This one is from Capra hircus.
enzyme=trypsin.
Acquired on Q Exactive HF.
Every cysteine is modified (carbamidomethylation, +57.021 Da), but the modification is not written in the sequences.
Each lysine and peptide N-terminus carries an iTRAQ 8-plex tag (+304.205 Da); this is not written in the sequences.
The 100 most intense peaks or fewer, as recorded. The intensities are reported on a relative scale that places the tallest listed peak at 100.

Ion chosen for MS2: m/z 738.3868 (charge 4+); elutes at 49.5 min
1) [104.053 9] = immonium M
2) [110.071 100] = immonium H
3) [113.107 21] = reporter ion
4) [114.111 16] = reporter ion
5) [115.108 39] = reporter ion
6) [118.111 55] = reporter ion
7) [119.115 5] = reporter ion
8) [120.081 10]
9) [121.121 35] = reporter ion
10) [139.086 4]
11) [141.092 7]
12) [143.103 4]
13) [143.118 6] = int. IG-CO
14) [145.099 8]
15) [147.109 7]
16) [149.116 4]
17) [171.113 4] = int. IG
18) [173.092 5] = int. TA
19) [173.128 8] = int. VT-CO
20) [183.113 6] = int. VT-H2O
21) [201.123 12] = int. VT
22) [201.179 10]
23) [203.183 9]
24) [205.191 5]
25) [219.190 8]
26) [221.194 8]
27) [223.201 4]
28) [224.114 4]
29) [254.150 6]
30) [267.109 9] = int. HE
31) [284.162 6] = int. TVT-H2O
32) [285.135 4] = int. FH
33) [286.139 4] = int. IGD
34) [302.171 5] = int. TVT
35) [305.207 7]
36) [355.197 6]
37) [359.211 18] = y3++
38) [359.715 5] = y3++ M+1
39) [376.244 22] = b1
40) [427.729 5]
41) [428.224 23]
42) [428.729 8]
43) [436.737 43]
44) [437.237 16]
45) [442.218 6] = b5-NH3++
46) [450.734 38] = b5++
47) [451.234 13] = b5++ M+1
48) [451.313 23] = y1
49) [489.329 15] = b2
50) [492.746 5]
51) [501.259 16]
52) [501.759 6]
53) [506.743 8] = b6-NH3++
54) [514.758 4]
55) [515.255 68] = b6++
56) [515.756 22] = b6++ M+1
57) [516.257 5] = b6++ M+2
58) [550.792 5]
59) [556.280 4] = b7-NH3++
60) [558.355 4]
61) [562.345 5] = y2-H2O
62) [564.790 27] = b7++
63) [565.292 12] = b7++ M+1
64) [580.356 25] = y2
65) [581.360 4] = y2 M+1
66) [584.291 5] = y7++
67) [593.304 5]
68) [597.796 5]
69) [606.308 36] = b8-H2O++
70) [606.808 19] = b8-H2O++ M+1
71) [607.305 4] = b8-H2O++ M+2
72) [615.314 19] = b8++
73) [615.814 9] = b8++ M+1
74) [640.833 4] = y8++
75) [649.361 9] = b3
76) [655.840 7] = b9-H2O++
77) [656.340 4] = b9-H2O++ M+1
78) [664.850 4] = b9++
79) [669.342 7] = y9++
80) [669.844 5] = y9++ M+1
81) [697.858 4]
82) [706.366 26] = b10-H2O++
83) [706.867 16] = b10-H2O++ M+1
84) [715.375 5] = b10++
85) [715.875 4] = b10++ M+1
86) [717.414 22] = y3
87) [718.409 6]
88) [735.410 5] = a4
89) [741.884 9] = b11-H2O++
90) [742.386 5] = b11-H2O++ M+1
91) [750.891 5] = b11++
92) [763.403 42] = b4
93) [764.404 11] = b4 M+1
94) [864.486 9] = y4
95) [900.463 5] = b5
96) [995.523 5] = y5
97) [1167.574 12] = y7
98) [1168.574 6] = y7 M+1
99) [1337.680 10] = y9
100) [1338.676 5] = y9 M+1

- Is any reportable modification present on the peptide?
  No reportable modification.

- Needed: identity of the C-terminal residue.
  K, that is, lysine.

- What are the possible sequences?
  ALCNHEVTVTAIGIGDMFHEK (99%)

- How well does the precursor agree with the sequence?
  By calculation the m/z is 738.3898, which means an error of -4.1 ppm.

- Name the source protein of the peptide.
  Collagen type VI alpha 2 chain (COL6A2, A0A8C2P5N3), residues 819 to 839.

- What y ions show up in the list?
  y1, y2, y3, y4, y5, y7, y8 and y9.